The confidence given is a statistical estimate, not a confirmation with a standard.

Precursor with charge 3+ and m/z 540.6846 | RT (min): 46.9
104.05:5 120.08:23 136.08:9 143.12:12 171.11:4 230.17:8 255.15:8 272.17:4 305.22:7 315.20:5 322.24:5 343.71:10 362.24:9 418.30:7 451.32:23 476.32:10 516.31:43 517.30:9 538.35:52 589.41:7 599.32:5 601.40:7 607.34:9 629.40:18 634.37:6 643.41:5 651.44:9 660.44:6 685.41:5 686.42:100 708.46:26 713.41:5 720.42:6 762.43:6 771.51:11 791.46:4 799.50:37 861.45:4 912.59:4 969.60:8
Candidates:
  [TMTpro]-GPGIGLLGISK[TMTpro]: near certain, 99%
Molecular formula: C62[13C]14H132N14[15N]4O19
Theoretical neutral mass: 1619.0267 Da
Error: +3.2 ppm
Matched intensity: 69%
Neutral mass: 1619.032 Da
Marked peaks:
104.05 5 ?
120.08 23 ?
136.08 9 ?
143.12 12 int. GI-28
171.11 4 int. GI
230.17 8 ?
255.15 8 ?
272.17 4 ?
305.22 7 whole tag
315.20 5 ?
322.24 5 ?
343.71 10 ?
362.24 9 b1
418.30 7 ?
451.32 23 y1
476.32 10 ?
516.31 43 b3
517.30 9 ?
538.35 52 y2
589.41 7 ?
599.32 5 ?
601.40 7 a4
607.34 9 ?
629.40 18 b4
634.37 6 ?
643.41 5 ?
651.44 9 y3
660.44 6 ?
685.41 5 ?
686.42 100 b5
708.46 26 y4
713.41 5 ?
720.42 6 ?
762.43 6 ?
771.51 11 a6
791.46 4 ?
799.50 37 b6
861.45 4 ?
912.59 4 b7
969.60 8 b8

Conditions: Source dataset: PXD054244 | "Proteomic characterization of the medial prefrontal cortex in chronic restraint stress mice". Sample organism: Mus musculus. Sample conditions: material: medial prefrontal cortex. Digestion enzyme: trypsin. Spectra were acquired on Orbitrap Fusion Lumos.